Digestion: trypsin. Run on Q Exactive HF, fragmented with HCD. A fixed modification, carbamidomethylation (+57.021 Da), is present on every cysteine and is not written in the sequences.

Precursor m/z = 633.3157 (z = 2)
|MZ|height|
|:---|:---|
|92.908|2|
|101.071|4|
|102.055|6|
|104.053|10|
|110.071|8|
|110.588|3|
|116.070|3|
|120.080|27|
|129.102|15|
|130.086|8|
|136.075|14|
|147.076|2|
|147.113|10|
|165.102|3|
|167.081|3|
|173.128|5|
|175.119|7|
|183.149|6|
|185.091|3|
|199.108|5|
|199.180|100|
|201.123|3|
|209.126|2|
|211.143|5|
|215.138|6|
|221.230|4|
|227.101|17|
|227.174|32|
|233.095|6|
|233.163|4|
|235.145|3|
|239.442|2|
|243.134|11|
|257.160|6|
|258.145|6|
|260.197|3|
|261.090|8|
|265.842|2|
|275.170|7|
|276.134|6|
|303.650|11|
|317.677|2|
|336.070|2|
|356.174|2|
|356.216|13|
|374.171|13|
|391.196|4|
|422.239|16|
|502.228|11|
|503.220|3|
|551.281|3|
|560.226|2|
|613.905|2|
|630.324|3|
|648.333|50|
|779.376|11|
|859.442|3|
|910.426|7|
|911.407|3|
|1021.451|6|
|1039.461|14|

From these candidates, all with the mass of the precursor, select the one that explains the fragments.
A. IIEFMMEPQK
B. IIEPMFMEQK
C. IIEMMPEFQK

Choice C, IIEMMPEFQK. b and y ion matches: 6 for A, 6 for B and 10 for C.

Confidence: very high
Fragment ions: 199.18 -> a2; 648.33 -> y5; 227.17 -> b2; 120.08 -> immonium F; 227.10 -> PE internal; 422.24 -> y3; 129.10 -> y1-H2O; 1039.46 -> y8; 374.17 -> IEM internal; 356.22 -> b3; 779.38 -> y6; 243.13 -> IE internal; 502.23 -> PEFQ internal; 147.11 -> y1; 104.05 -> immonium M; 261.09 -> EM internal; 130.09 -> y1-NH3; 275.17 -> y2; 910.43 -> y7; 258.15 -> y2-NH3; 257.16 -> y2-H2O; 215.14 -> IE-CO internal; 233.10 -> EM-CO internal; 1021.45 -> y8-H2O; 102.06 -> immonium E; 276.13 -> FQ internal; 199.11 -> PE-CO internal; 101.07 -> immonium Q; 630.32 -> y5-H2O; 551.28 -> y4